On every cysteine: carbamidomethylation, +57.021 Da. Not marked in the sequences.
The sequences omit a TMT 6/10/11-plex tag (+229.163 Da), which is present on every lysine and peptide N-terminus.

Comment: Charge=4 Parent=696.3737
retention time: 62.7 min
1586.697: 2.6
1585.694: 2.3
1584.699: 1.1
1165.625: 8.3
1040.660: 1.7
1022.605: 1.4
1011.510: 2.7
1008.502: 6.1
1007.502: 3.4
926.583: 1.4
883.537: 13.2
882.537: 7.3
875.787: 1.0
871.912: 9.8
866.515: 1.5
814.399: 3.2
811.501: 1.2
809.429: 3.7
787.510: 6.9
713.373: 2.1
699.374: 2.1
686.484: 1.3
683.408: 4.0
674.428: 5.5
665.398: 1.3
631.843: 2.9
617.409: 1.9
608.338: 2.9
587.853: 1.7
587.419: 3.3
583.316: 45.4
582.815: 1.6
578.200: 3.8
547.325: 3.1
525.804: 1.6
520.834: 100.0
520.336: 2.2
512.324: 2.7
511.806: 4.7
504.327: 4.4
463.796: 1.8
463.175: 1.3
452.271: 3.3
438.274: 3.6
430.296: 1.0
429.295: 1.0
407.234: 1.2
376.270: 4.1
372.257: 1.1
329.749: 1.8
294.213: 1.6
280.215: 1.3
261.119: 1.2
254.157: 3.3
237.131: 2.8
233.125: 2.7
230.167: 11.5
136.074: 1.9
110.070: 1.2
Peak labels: 520.83 [y7^2+] | 583.32 [b6^2+] | 230.17 [cleaved tag] | 871.91 [b11^2+] | 1165.63 [b6] | 787.51 [y5] | 674.43 [y4] | 504.33 [y2] | 376.27 [y1] | 578.20 [internal PYSDD] | 809.43 [y12^2+] | 452.27 [b4^2+] | 587.42 [b1] | 254.16 [internal PR] | 814.40 [b10^2+] | 631.84 [b7^2+] | 512.32 [y7-NH3^2+] | 233.13 [internal PY-CO] | 713.37 [b8^2+] | 617.41 [y3] | 136.07 [Imm-Y] | 463.80 [y6-NH3^2+] | 1040.66 [y7] | 294.21 [b1^2+] | 525.80 [b5^2+] | 926.58 [y6-NH3] | 665.40 [internal PRLGIQ] | 686.48 [b2] | 463.18 [internal DPYS] | 261.12 [internal PY] | 372.26 [b3^2+]
Leading candidate: KVGCFDPYSDDPRLGIQK (99%)
Modifications: only the fixed ones
Monoisotopic mass: 2781.5092 Da
Bond coverage: 15 of 17
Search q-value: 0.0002
Source protein: Lethal(2) giant larvae protein homolog 1 (Llgl1, Q80Y17)
Measured neutral mass: 2781.466 Da
Residues whose order the peaks leave open: S9-D10, P12-R13

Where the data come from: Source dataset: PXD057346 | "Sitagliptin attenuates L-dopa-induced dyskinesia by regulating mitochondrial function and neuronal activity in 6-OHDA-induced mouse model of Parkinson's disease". The sample originates from Mus musculus. Sample details: run type: fraction series; material: striatum; mixed conditions: vehicle + L-dopa and sitagliptin + L-dopa; fraction: fraction 11. Protein cleavage by trypsin. Instrument used: Orbitrap Exploris 240. Fragmentation used: HCD.